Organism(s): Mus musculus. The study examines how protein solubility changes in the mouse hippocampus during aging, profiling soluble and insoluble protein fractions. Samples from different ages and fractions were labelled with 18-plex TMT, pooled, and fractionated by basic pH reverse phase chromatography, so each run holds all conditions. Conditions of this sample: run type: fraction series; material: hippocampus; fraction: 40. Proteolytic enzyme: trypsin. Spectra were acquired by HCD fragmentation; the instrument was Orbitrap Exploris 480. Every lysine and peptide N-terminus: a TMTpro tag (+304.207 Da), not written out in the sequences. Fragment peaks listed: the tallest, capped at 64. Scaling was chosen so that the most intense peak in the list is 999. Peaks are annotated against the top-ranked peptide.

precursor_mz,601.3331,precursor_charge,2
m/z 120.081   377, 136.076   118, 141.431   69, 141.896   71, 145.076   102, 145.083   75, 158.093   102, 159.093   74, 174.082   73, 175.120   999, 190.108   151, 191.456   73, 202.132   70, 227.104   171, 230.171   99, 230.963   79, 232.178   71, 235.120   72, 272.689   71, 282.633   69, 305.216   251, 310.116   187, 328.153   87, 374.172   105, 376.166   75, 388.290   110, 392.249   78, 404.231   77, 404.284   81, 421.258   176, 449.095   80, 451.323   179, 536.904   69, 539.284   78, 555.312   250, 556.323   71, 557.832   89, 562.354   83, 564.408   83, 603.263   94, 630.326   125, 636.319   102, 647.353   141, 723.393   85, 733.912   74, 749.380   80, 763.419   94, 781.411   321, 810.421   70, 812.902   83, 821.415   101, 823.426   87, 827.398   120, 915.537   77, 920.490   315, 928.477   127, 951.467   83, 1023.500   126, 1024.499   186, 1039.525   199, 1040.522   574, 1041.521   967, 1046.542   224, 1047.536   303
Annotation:
175.120  y1
421.258  y3
647.353  y5
810.421  y6
392.249  b1
555.312  b2
781.411  b4
928.477  b5
158.093  y1-NH3
404.231  y3-NH3
630.326  y5-NH3
374.172  internal PEF
120.081  imm F
136.076  imm Y
305.216  tag ion
Sequence: SYPEFVR
Reliability: very likely
Elemental formula: C50[13C]7H85N11[15N]2O15
Calculated mass: 1200.6464 Da
Explained intensity: 33%
Backbone bonds with an ion: 5 of 6
From protein: Ribosomal oxygenase 1 (Riox1, Q9JJF3)
Location: 563-569
Observed mass: 1200.652 Da